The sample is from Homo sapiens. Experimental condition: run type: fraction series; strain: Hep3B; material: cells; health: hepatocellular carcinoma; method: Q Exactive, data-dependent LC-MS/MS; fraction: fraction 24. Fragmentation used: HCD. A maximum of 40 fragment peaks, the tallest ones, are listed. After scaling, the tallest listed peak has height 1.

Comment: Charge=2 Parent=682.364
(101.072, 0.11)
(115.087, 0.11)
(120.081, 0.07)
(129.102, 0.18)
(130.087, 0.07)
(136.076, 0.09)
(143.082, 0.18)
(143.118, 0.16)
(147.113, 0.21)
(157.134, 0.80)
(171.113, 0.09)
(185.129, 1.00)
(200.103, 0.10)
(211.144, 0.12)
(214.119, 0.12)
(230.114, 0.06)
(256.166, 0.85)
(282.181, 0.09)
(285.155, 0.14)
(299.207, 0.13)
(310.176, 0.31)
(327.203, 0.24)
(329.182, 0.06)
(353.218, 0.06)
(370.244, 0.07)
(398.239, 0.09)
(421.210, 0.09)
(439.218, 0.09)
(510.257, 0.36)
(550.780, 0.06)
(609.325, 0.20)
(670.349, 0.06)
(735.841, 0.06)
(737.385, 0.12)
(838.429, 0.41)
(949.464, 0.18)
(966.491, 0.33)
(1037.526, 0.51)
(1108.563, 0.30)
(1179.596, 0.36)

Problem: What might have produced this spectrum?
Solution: {"ALAAAQTQVAEYK": "99%"}

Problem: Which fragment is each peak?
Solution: 185.129 is b2, 256.166 is b3, 157.134 is a2, 1037.526 is y9, 838.429 is y7, 510.257 is y4, 1179.596 is y11, 966.491 is y8, 310.176 is y2, 1108.563 is y10, 327.203 is b4, 147.113 is y1, 609.325 is y5, 129.102 is y1-H2O, 143.082 is internal AA, 949.464 is y8-NH3, 143.118 is internal VA-CO, 299.207 is a4, 737.385 is y6, 214.119 is internal AAA, 115.087 is internal AA-CO, 101.072 is imm(Q), 200.103 is internal AQ, 171.113 is internal VA, 398.239 is b5, 136.076 is imm(Y), 439.218 is y3, 421.210 is y3-H2O, 130.087 is y1-NH3, 370.244 is a5, 329.182 is internal TQV, 230.114 is internal QT

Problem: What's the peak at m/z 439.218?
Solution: The peak at m/z 439.218 is the ion y3, which here means the last 3 residues (EYK), charge 1+.

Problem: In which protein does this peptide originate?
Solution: Golgi integral membrane protein 4 (GOLIM4, O00461), residues 223 to 235.

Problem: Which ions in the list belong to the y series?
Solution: y1, y2, y3, y4, y5, y6, y7, y8, y9, y10 and y11.

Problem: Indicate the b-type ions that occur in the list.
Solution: b2, b3, b4 and b5.